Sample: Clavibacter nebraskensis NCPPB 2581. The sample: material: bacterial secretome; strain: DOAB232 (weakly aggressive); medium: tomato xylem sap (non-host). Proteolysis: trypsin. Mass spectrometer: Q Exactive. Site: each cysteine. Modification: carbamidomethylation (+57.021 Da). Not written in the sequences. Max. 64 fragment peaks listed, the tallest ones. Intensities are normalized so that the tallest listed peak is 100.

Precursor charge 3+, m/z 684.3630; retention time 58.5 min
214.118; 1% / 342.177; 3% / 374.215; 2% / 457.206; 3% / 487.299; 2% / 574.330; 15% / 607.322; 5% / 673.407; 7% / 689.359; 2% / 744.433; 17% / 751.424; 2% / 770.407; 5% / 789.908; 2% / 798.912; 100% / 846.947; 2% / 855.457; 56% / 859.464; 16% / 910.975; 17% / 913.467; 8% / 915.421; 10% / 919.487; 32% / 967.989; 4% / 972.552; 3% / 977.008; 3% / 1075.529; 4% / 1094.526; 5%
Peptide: VNQIGTLTETLDAVSLAQR with a sodium ion in place of a proton (+21.982 Da); the site is not settled [90%]
Source protein: Enolase (eno, A0AAI8ZJK3)
Protein positions: 336-354
Taxon: Clavibacter nebraskensis
Precursor neutral mass: 2050.067 Da
Explained peaks:
214.118; 1% "b2" / 342.177; 3% "b3" / 374.215; 2% "y3" / 457.206; 3% "none" / 487.299; 2% "y4" / 574.330; 15% "y5" / 607.322; 5% "none" / 673.407; 7% "y6" / 689.359; 2% "none" / 744.433; 17% "y7" / 751.424; 2% "none" / 770.407; 5% "y14 2+" / 789.908; 2% "y15-H2O 2+" / 798.912; 100% "y15 2+" / 846.947; 2% "y16-NH3 2+" / 855.457; 56% "y16 2+" / 859.464; 16% "y8" / 910.975; 17% "y17-NH3 2+" / 913.467; 8% "none" / 915.421; 10% "none" / 919.487; 32% "y17 2+" / 967.989; 4% "y18-NH3 2+" / 972.552; 3% "y9" / 977.008; 3% "none" / 1075.529; 4% "none" / 1094.526; 5% "none"